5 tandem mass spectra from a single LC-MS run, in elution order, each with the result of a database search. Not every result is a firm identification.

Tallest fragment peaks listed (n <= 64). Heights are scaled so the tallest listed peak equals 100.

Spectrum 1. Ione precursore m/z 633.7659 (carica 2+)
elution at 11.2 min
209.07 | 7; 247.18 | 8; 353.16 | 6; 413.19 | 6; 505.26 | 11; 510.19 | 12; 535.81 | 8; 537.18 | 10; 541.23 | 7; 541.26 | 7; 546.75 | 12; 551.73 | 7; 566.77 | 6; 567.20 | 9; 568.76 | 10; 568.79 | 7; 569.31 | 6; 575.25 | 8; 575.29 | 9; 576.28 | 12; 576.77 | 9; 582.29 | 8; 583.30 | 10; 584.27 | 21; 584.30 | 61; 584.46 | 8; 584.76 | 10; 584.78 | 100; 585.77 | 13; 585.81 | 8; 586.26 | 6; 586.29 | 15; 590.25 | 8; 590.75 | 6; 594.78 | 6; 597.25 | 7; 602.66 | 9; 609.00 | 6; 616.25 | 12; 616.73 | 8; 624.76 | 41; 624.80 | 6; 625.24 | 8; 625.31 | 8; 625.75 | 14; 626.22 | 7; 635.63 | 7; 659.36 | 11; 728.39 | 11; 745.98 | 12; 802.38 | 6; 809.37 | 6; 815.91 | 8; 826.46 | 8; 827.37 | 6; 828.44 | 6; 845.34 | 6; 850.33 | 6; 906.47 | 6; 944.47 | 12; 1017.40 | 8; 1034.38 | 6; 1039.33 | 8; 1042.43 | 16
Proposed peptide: SHSES(ph)PSLQSK [0.50]; SHS(ph)ESPSLQSK [0.10]
These differ only in where the modification sits.
Matched peaks (top candidate):
209.07 | 7 = ?; 247.18 | 8 = ?; 353.16 | 6 = ?; 413.19 | 6 = ?; 505.26 | 11 = ?; 510.19 | 12 = b5-H3PO4; 535.81 | 8 = ?; 537.18 | 10 = ?; 541.23 | 7 = ?; 541.26 | 7 = y10-H3PO4++; 546.75 | 12 = ?; 551.73 | 7 = ?; 566.77 | 6 = ?; 567.20 | 9 = ?; 568.76 | 10 = ?; 568.79 | 7 = ?; 569.31 | 6 = ?; 575.25 | 8 = ?; 575.29 | 9 = ?; 576.28 | 12 = ?; 576.77 | 9 = ?; 582.29 | 8 = ?; 583.30 | 10 = ?; 584.27 | 21 = ?; 584.30 | 61 = ?; 584.46 | 8 = ?; 584.76 | 10 = ?; 584.78 | 100 = parent-H3PO4++; 585.77 | 13 = ?; 585.81 | 8 = ?; 586.26 | 6 = ?; 586.29 | 15 = ?; 590.25 | 8 = y10++; 590.75 | 6 = ?; 594.78 | 6 = ?; 597.25 | 7 = ?; 602.66 | 9 = ?; 609.00 | 6 = ?; 616.25 | 12 = ?; 616.73 | 8 = ?; 624.76 | 41 = parent-H2O++; 624.80 | 6 = ?; 625.24 | 8 = ?; 625.31 | 8 = ?; 625.75 | 14 = ?; 626.22 | 7 = ?; 635.63 | 7 = ?; 659.36 | 11 = y6; 728.39 | 11 = y7-H3PO4; 745.98 | 12 = ?; 802.38 | 6 = ?; 809.37 | 6 = ?; 815.91 | 8 = ?; 826.46 | 8 = ?; 827.37 | 6 = ?; 828.44 | 6 = ?; 845.34 | 6 = ?; 850.33 | 6 = ?; 906.47 | 6 = ?; 944.47 | 12 = y9-H3PO4; 1017.40 | 8 = ?; 1034.38 | 6 = ?; 1039.33 | 8 = ?; 1042.43 | 16 = y9

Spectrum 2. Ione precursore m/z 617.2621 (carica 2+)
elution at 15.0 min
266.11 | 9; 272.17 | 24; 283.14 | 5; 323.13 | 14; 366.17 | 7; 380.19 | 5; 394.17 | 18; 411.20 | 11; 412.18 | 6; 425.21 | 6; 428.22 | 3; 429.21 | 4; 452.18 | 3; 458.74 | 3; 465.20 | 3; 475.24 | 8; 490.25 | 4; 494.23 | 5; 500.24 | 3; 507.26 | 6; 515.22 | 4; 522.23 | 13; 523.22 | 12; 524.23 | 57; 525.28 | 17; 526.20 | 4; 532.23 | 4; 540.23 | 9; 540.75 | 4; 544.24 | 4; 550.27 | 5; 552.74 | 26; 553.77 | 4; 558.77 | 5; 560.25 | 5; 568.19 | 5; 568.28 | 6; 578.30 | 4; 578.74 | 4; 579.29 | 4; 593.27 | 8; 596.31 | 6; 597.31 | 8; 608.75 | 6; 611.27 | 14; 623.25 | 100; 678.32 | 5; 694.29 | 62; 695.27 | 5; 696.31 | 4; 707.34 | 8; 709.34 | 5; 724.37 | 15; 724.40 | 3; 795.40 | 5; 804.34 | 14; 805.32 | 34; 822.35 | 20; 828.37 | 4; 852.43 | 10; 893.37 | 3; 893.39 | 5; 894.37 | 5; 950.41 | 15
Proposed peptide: EGPGAQAPSS(ph)PR [0.80]; EGPGAQAPS(ph)SPR [0.15]
These differ only in where the modification sits.
From protein: Alpha-taxilin (TXLNA, P40222); Protein's organism: Homo sapiens
Matched peaks (top candidate):
266.11 | 9 = b3-H2O; 272.17 | 24 = y2; 283.14 | 5 = int GPGA; 323.13 | 14 = b4-H2O; 366.17 | 7 = ?; 380.19 | 5 = ?; 394.17 | 18 = b5-H2O; 411.20 | 11 = ?; 412.18 | 6 = b5; 425.21 | 6 = int PGAQA; 428.22 | 3 = y4-H3PO4; 429.21 | 4 = ?; 452.18 | 3 = ?; 458.74 | 3 = ?; 465.20 | 3 = ?; 475.24 | 8 = y10-H3PO4++; 490.25 | 4 = ?; 494.23 | 5 = ?; 500.24 | 3 = ?; 507.26 | 6 = ?; 515.22 | 4 = y10-H2O++; 522.23 | 13 = b6-H2O; 523.22 | 12 = b6-NH3; 524.23 | 57 = y10++; 525.28 | 17 = y5-H3PO4; 526.20 | 4 = y4; 532.23 | 4 = ?; 540.23 | 9 = b6; 540.75 | 4 = ?; 544.24 | 4 = y11-NH3++; 550.27 | 5 = ?; 552.74 | 26 = y11++; 553.77 | 4 = ?; 558.77 | 5 = ?; 560.25 | 5 = ?; 568.19 | 5 = ?; 568.28 | 6 = parent-H3PO4++; 578.30 | 4 = ?; 578.74 | 4 = ?; 579.29 | 4 = ?; 593.27 | 8 = b7-H2O; 596.31 | 6 = y6-H3PO4; 597.31 | 8 = ?; 608.75 | 6 = parent-NH3++; 611.27 | 14 = b7; 623.25 | 100 = y5; 678.32 | 5 = ?; 694.29 | 62 = y6; 695.27 | 5 = ?; 696.31 | 4 = ?; 707.34 | 8 = ?; 709.34 | 5 = ?; 724.37 | 15 = y7-H3PO4; 724.40 | 3 = ?; 795.40 | 5 = y8-H3PO4; 804.34 | 14 = y7-H2O; 805.32 | 34 = y7-NH3; 822.35 | 20 = y7; 828.37 | 4 = ?; 852.43 | 10 = y9-H3PO4; 893.37 | 3 = ?; 893.39 | 5 = y8; 894.37 | 5 = ?; 950.41 | 15 = y9

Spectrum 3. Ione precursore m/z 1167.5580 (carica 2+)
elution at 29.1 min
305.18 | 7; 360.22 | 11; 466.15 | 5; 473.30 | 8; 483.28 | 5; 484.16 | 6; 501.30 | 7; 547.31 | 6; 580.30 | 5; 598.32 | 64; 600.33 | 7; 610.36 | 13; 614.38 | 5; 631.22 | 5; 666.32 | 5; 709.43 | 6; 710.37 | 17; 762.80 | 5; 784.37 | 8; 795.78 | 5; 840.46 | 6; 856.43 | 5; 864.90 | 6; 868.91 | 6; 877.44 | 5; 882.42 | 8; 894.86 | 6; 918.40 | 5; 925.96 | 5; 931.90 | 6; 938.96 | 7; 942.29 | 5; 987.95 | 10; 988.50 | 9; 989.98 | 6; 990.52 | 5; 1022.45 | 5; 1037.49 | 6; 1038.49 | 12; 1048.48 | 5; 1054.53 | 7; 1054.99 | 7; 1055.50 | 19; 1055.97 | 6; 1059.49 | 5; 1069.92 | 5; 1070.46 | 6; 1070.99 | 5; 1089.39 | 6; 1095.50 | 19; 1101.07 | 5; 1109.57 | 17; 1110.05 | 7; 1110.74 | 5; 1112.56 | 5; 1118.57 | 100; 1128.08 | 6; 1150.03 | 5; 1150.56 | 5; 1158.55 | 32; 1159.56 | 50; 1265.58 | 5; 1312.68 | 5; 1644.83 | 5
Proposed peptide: KPSGLN(deam)GEAS(ph)KSQEMVHLVNK [0.90]
Precursor mass error: -3.1 ppm; Intensity explained: 50%; Bonds covered: 11 of 20; From protein: CD44 antigen (CD44, P16070); Protein's organism: Homo sapiens
Matched peaks:
305.18 | 7 = ?; 360.22 | 11 = y3; 466.15 | 5 = ?; 473.30 | 8 = y4; 483.28 | 5 = b5; 484.16 | 6 = ?; 501.30 | 7 = ?; 547.31 | 6 = ?; 580.30 | 5 = b6-H2O; 598.32 | 64 = b6; 600.33 | 7 = ?; 610.36 | 13 = y5; 614.38 | 5 = ?; 631.22 | 5 = ?; 666.32 | 5 = ?; 709.43 | 6 = y6; 710.37 | 17 = ?; 762.80 | 5 = ?; 784.37 | 8 = b8; 795.78 | 5 = ?; 840.46 | 6 = y7; 856.43 | 5 = ?; 864.90 | 6 = ?; 868.91 | 6 = y15++; 877.44 | 5 = y16-H3PO4++; 882.42 | 8 = b17-H3PO4++; 894.86 | 6 = ?; 918.40 | 5 = ?; 925.96 | 5 = ?; 931.90 | 6 = ?; 938.96 | 7 = b18-H3PO4++; 942.29 | 5 = ?; 987.95 | 10 = b18++; 988.50 | 9 = b19-H3PO4++; 989.98 | 6 = ?; 990.52 | 5 = ?; 1022.45 | 5 = ?; 1037.49 | 6 = b19++; 1038.49 | 12 = ?; 1048.48 | 5 = ?; 1054.53 | 7 = y20-H3PO4++; 1054.99 | 7 = y19++; 1055.50 | 19 = ?; 1055.97 | 6 = ?; 1059.49 | 5 = ?; 1069.92 | 5 = ?; 1070.46 | 6 = ?; 1070.99 | 5 = ?; 1089.39 | 6 = ?; 1095.50 | 19 = ?; 1101.07 | 5 = ?; 1109.57 | 17 = ?; 1110.05 | 7 = ?; 1110.74 | 5 = ?; 1112.56 | 5 = ?; 1118.57 | 100 = parent-H3PO4++; 1128.08 | 6 = ?; 1150.03 | 5 = ?; 1150.56 | 5 = ?; 1158.55 | 32 = parent-H2O++; 1159.56 | 50 = ?; 1265.58 | 5 = ?; 1312.68 | 5 = y11; 1644.83 | 5 = ?

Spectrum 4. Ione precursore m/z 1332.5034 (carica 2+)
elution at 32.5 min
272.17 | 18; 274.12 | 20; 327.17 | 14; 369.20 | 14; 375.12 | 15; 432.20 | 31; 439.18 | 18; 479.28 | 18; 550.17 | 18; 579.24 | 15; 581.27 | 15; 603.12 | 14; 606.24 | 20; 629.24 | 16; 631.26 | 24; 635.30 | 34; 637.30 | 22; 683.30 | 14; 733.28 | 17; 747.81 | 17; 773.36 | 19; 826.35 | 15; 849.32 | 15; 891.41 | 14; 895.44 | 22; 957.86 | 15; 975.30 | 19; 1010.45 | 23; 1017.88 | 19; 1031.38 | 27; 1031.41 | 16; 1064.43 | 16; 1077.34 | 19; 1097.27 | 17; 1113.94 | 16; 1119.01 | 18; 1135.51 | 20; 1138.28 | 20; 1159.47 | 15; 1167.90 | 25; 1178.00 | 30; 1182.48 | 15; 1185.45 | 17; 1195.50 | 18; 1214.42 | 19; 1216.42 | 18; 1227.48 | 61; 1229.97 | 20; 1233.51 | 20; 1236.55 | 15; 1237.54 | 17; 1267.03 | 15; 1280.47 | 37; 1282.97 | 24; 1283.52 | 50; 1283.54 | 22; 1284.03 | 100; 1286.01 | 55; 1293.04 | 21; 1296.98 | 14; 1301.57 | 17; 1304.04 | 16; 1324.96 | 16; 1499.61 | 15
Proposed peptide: PDPEPVS(ph)DNEEDSYDEEIHDPR [0.30]; PDPEPVSDNEEDS(ph)YDEEIHDPR [0.15]
These differ only in where the modification sits.
Matched peaks (top candidate):
272.17 | 18 = y2; 274.12 | 20 = ?; 327.17 | 14 = ?; 369.20 | 14 = ?; 375.12 | 15 = ?; 432.20 | 31 = ?; 439.18 | 18 = b4; 479.28 | 18 = ?; 550.17 | 18 = ?; 579.24 | 15 = ?; 581.27 | 15 = ?; 603.12 | 14 = ?; 606.24 | 20 = ?; 629.24 | 16 = ?; 631.26 | 24 = ?; 635.30 | 34 = b6; 637.30 | 22 = ?; 683.30 | 14 = ?; 733.28 | 17 = ?; 747.81 | 17 = ?; 773.36 | 19 = ?; 826.35 | 15 = ?; 849.32 | 15 = ?; 891.41 | 14 = ?; 895.44 | 22 = y7; 957.86 | 15 = ?; 975.30 | 19 = ?; 1010.45 | 23 = y8; 1017.88 | 19 = ?; 1031.38 | 27 = b9; 1031.41 | 16 = ?; 1064.43 | 16 = y18-H3PO4++; 1077.34 | 19 = ?; 1097.27 | 17 = ?; 1113.94 | 16 = ?; 1119.01 | 18 = ?; 1135.51 | 20 = ?; 1138.28 | 20 = ?; 1159.47 | 15 = ?; 1167.90 | 25 = ?; 1178.00 | 30 = ?; 1182.48 | 15 = ?; 1185.45 | 17 = ?; 1195.50 | 18 = ?; 1214.42 | 19 = ?; 1216.42 | 18 = ?; 1227.48 | 61 = ?; 1229.97 | 20 = ?; 1233.51 | 20 = ?; 1236.55 | 15 = ?; 1237.54 | 17 = ?; 1267.03 | 15 = ?; 1280.47 | 37 = ?; 1282.97 | 24 = ?; 1283.52 | 50 = parent-H3PO4++; 1283.54 | 22 = ?; 1284.03 | 100 = parent-H3PO4++ iso1; 1286.01 | 55 = ?; 1293.04 | 21 = ?; 1296.98 | 14 = ?; 1301.57 | 17 = ?; 1304.04 | 16 = ?; 1324.96 | 16 = ?; 1499.61 | 15 = ?

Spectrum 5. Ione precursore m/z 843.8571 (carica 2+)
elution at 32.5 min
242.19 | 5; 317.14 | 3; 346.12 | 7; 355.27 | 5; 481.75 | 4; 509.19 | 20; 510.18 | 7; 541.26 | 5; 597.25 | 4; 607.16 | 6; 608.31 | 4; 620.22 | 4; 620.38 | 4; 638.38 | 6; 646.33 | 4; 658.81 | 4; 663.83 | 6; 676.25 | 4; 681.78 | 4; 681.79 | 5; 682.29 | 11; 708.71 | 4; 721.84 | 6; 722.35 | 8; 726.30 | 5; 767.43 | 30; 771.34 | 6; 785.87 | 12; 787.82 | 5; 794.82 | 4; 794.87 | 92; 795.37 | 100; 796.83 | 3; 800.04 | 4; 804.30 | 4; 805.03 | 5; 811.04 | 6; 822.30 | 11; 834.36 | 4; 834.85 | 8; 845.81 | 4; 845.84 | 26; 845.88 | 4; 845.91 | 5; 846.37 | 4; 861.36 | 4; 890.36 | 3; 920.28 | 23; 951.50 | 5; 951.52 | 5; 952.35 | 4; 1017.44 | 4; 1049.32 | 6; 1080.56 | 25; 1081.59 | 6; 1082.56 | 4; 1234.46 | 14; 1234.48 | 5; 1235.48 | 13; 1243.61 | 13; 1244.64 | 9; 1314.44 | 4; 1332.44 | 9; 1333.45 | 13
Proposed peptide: LLKPGEEPSEYT(ph)DE [0.99]
Precursor mass error: -4.6 ppm; Intensity explained: 61%; Bonds covered: 6 of 13; From protein: Membrane-associated progesterone receptor component 2 (PGRMC2, O15173); Protein's organism: Homo sapiens
Matched peaks:
242.19 | 5 = int LK; 317.14 | 3 = ?; 346.12 | 7 = y3-H3PO4; 355.27 | 5 = b3; 481.75 | 4 = ?; 509.19 | 20 = y4-H3PO4; 510.18 | 7 = ?; 541.26 | 5 = ?; 597.25 | 4 = int PGEEPS; 607.16 | 6 = y4; 608.31 | 4 = ?; 620.22 | 4 = ?; 620.38 | 4 = b6-H2O; 638.38 | 6 = b6; 646.33 | 4 = ?; 658.81 | 4 = ?; 663.83 | 6 = b12-H3PO4++; 676.25 | 4 = ?; 681.78 | 4 = ?; 681.79 | 5 = y12-H3PO4++; 682.29 | 11 = ?; 708.71 | 4 = ?; 721.84 | 6 = ?; 722.35 | 8 = ?; 726.30 | 5 = ?; 767.43 | 30 = b7; 771.34 | 6 = ?; 785.87 | 12 = ?; 787.82 | 5 = ?; 794.82 | 4 = ?; 794.87 | 92 = parent-H3PO4++; 795.37 | 100 = parent-H3PO4++ iso1; 796.83 | 3 = ?; 800.04 | 4 = ?; 804.30 | 4 = ?; 805.03 | 5 = ?; 811.04 | 6 = ?; 822.30 | 11 = y7-H3PO4; 834.36 | 4 = ?; 834.85 | 8 = parent-H2O++; 845.81 | 4 = ?; 845.84 | 26 = ?; 845.88 | 4 = ?; 845.91 | 5 = ?; 846.37 | 4 = ?; 861.36 | 4 = ?; 890.36 | 3 = ?; 920.28 | 23 = y7; 951.50 | 5 = ?; 951.52 | 5 = b9; 952.35 | 4 = ?; 1017.44 | 4 = ?; 1049.32 | 6 = y8; 1080.56 | 25 = b10; 1081.59 | 6 = ?; 1082.56 | 4 = ?; 1234.46 | 14 = ?; 1234.48 | 5 = y11-H3PO4; 1235.48 | 13 = ?; 1243.61 | 13 = b11; 1244.64 | 9 = ?; 1314.44 | 4 = y11-H2O; 1332.44 | 9 = y11; 1333.45 | 13 = ?

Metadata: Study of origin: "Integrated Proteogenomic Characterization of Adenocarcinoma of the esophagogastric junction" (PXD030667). In terms of species, the sample is from Homo sapiens. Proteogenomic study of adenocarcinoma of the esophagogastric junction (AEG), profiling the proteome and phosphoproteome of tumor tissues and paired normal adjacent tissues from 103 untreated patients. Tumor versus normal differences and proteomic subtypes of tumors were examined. Protein cleavage by trypsin. Instrument for these spectra: autoflex.